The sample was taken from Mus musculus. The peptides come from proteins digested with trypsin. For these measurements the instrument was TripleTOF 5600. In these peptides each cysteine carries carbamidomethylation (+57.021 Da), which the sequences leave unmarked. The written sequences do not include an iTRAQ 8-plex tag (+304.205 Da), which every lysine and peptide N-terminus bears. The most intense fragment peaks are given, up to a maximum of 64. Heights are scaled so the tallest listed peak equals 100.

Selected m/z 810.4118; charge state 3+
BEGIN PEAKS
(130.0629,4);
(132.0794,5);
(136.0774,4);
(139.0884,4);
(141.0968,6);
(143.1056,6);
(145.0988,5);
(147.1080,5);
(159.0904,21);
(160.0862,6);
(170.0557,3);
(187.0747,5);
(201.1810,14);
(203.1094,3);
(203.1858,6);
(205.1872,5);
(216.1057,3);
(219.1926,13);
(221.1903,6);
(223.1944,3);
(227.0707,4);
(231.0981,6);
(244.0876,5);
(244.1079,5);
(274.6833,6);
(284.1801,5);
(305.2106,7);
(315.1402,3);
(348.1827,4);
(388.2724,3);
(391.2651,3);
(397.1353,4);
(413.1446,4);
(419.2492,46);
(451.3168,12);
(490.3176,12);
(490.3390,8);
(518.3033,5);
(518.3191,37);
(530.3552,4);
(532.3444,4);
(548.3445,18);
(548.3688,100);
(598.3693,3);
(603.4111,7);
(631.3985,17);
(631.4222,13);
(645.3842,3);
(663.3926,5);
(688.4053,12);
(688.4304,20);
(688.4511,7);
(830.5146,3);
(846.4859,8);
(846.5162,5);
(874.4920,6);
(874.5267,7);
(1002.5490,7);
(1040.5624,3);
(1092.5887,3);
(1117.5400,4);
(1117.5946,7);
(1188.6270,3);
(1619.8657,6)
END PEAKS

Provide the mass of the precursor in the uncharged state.
M = (m/z − 1.00728) × 3 = 2428.214 Da.

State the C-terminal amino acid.
That is lysine (K).

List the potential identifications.
NVLGWQDANSTEFDPK, fairly high

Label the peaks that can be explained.
Imm-W (159.0904) | TE internal (231.0981) | GW internal (244.1079) | y2++ (274.6833) | cleaved tag (305.2106) | a1 (391.2651) | b1 (419.2492) | y1 (451.3168) | a2 (490.3176) | b2 (518.3191) | y2-H2O (530.3552) | y2 (548.3688) | a3 (603.4111) | b3 (631.3985) | y3-H2O (645.3842) | y3 (663.3926) | b4 (688.4304) | b5 (874.4920) | b6 (1002.5490) | y6 (1040.5624) | b7 (1117.5946) | b8 (1188.6270)

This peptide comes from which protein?
CTP synthase 1 (Ctps1, P70698), residues 412 to 427.

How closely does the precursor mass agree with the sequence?
The expected m/z is 810.4234, making the error -14.3 ppm.

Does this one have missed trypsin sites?
None present.